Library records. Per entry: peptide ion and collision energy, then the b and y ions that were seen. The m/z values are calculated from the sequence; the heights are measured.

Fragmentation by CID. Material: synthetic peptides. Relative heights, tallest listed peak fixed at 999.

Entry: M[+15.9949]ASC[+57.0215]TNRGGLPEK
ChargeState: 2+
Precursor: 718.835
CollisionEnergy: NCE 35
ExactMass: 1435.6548
MZ         I(rel)     Annotation
================================
219.080    25         b(2)
276.155    21         y(2)
306.112    6          b(3)
373.208    534        y(3)
466.142    15         b(4)
476.192    28         b(9)++
486.267    46         y(9)++
486.292    46         y(4)
543.314    29         y(5)
566.282    28         y(10)++
581.261    24         b(11)++
600.335    76         y(6)
609.798    156        y(11)++
645.317    93         y(12)++
645.782    93         b(12)++
681.233    19         b(6)
756.436    41         y(7)
837.334    57         b(7)
870.479    45         y(8)
894.356    13         b(8)
951.377    54         b(9)
971.527    93         y(9)
1064.461   999        b(10)
1131.557   54         y(10)
1161.514   10         b(11)
1218.590   61         y(11)
1289.627   22         y(12)
1290.557   96         b(12)

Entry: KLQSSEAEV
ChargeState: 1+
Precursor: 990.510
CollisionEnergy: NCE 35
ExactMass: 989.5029
MZ         I(rel)     Annotation
================================
318.166    10         y(3)
370.245    32         b(3)
447.209    7          y(4)
457.277    40         b(4)
534.241    18         y(5)
544.309    64         b(5)
621.273    15         y(6)
673.352    239        b(6)
744.389    395        b(7)
749.331    68         y(7)
862.415    68         y(8)
873.431    999        b(8)

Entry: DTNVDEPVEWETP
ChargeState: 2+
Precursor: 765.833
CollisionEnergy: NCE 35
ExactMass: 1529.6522
MZ         I(rel)     Annotation
================================
217.082    26         b(2)
217.118    26         y(2)
331.125    36         b(3)
346.161    51         y(3)
430.193    170        b(4)
532.240    182        y(4)
545.220    133        b(5)
661.283    319        y(5)
674.263    928        b(6)
760.351    13         y(6)
771.316    7          b(7)
857.404    999        y(7)
870.384    386        b(8)
986.447    162        y(8)
999.427    405        b(9)
1101.474   342        y(9)
1185.506   83         b(10)
1200.542   26         y(10)
1314.548   144        b(11)
1314.585   144        y(11)
1415.596   350        b(12)
1415.633   350        y(12)

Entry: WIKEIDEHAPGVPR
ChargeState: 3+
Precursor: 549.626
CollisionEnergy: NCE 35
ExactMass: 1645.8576
MZ         I(rel)     Annotation
================================
175.119    44         y(1)
186.124    5          y(3)++
214.634    9          y(4)++
214.636    9          b(3)++
263.161    35         y(5)++
272.172    204        y(2)
279.158    15         b(4)++
298.679    24         y(6)++
300.171    114        b(2)
367.209    53         y(7)++
371.240    37         y(3)
393.213    18         b(6)++
428.262    75         y(4)
428.266    75         b(3)
431.730    612        y(8)++
457.735    63         b(7)++
489.244    50         y(9)++
525.314    999        y(5)
526.264    705        b(8)++
557.308    42         b(4)
561.783    484        b(9)++
596.352    218        y(6)
610.307    137        y(11)++
610.309    137        b(10)++
670.392    65         b(5)
674.354    472        y(12)++
688.354    156        b(12)++
730.896    87         y(13)++
733.410    36         y(7)
736.880    55         b(13)++
785.419    406        b(6)
862.453    4          y(8)
914.462    77         b(7)
977.480    5          y(9)
1051.521   5          b(8)
1122.558   15         b(9)

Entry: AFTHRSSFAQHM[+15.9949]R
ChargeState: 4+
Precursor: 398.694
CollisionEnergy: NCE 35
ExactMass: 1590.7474
MZ         I(rel)     Annotation
================================
175.119    21         y(1)
196.429    1          y(4)+++
219.113    74         b(2)
220.108    13         y(5)+++
229.113    4          b(4)++
230.110    19         y(3)++
234.122    3          b(6)+++
269.131    5          y(6)+++
294.140    3          y(4)++
298.141    9          y(7)+++
307.164    16         b(5)++
320.160    46         b(3)
322.154    43         y(2)
335.835    12         b(9)+++
350.680    24         b(6)++
378.521    422        b(10)+++
379.186    64         y(9)+++
394.196    8          b(7)++
403.192    3          y(6)++
424.207    14         b(11)+++
446.708    17         y(7)++
457.219    21         b(4)
458.555    999        y(11)+++
459.213    297        y(3)
467.730    12         b(8)++
473.219    28         b(12)+++
490.224    36         y(8)++
503.249    53         b(9)++
507.577    175        y(12)+++
567.278    32         b(10)++
568.275    18         y(9)++
587.272    10         y(4)
613.320    1          b(5)
635.807    4          b(11)++
636.804    5          y(10)++
658.309    3          y(5)
687.328    2          y(11)++
700.353    1          b(6)
787.385    1          b(7)
979.441    1          y(8)

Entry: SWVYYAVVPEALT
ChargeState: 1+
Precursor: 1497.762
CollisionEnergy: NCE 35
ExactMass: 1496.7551
MZ         I(rel)     Annotation
================================
433.229    3          y(4)
530.282    65         y(5)
536.250    9          b(4)
629.350    87         y(6)
699.314    20         b(5)
728.419    28         y(7)
770.351    77         b(6)
799.456    19         y(8)
869.419    351        b(7)
962.519    25         y(9)
968.488    999        b(8)
1065.540   15         b(9)
1125.583   24         y(10)
1194.583   42         b(10)
1224.651   6          y(11)
1265.620   333        b(11)
1378.704   629        b(12)

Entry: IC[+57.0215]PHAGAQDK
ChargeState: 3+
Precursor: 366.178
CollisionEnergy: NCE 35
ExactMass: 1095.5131
MZ         I(rel)     Annotation
================================
131.574    46         y(2)++
147.113    82         y(1)
231.121    27         y(4)++
254.620    68         b(4)++
262.140    53         y(2)
274.122    196        b(2)
290.139    61         b(5)++
295.151    135        y(6)++
318.650    48         b(6)++
390.198    27         y(3)
412.206    999        y(8)++
418.198    40         b(8)++
461.235    128        y(4)
475.711    113        b(9)++
492.222    415        y(9)++
518.257    89         y(5)
579.271    1          b(5)
589.294    56         y(6)
726.353    11         y(7)

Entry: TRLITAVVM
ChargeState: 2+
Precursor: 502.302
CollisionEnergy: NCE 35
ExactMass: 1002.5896
MZ         I(rel)     Annotation
================================
150.058    81         y(1)
249.127    277        y(2)
258.156    9          b(2)
293.190    1          b(5)++
328.708    6          b(6)++
348.195    29         y(3)
371.240    73         b(3)
378.242    241        b(7)++
419.232    75         y(4)
427.777    999        b(8)++
484.324    122        b(4)
520.280    44         y(5)
585.372    25         b(5)
633.364    6          y(6)
656.409    65         b(6)
746.448    8          y(7)
755.477    664        b(7)
854.546    489        b(8)
902.549    1          y(8)

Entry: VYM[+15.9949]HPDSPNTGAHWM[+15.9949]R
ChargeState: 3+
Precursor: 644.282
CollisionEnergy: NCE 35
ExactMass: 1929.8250
MZ         I(rel)     Annotation
================================
263.139    32         b(2)
274.120    1          b(4)++
322.154    25         y(2)
323.150    63         y(4)++
358.668    16         y(5)++
380.160    4          b(6)++
387.179    19         y(6)++
410.174    62         b(3)
437.703    38         y(7)++
472.203    22         b(8)++
494.725    17         y(8)++
508.234    221        y(3)
529.224    51         b(9)++
543.251    128        y(9)++
547.233    209        b(4)
579.748    32         b(10)++
586.767    498        y(10)++
608.259    89         b(11)++
692.807    999        y(12)++
712.307    106        b(13)++
716.330    50         y(5)
759.313    122        b(6)
761.336    389        y(13)++
773.351    112        y(6)
805.346    40         b(14)++
834.854    177        y(14)++
846.345    55         b(7)
874.399    47         y(7)
878.864    34         b(15)++
916.386    31         y(15)++
943.398    7          b(8)
988.442    11         y(8)
1057.441   50         b(9)
1085.495   25         y(9)
1158.488   12         b(10)
1172.527   16         y(10)
1215.510   10         b(11)
1286.547   27         b(12)
1287.553   42         y(11)
1384.606   7          y(12)
1423.606   1          b(13)

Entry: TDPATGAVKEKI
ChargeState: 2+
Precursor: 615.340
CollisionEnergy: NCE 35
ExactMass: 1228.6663
MZ         I(rel)     Annotation
================================
217.082    11         b(2)
260.197    14         y(2)
314.135    4          b(3)
344.224    1          y(6)++
385.172    12         b(4)
389.239    12         y(3)
421.224    1          b(9)++
423.258    13         y(8)++
458.777    2          y(9)++
486.219    25         b(5)
507.303    999        y(10)++
517.334    26         y(4)
543.241    6          b(6)
549.793    52         b(11)++
564.817    16         y(11)++
687.440    10         y(6)
713.346    27         b(8)
744.461    47         y(7)
841.441    4          b(9)
845.509    48         y(8)
916.546    10         y(9)
970.484    23         b(10)
1013.599   34         y(10)
1098.579   8          b(11)
1128.626   1          y(11)

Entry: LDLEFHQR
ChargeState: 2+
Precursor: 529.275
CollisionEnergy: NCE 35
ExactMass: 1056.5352
MZ         I(rel)     Annotation
================================
175.119    25         y(1)
229.118    62         b(2)
294.156    57         y(4)++
303.178    169        y(2)
342.202    55         b(3)
358.677    61         y(5)++
378.190    1          b(6)++
415.219    999        y(6)++
440.236    258        y(3)
442.219    7          b(7)++
471.245    68         b(4)
472.733    237        y(7)++
587.305    519        y(4)
618.313    34         b(5)
716.347    307        y(5)
755.372    121        b(6)
829.432    148        y(6)
883.431    44         b(7)
944.458    41         y(7)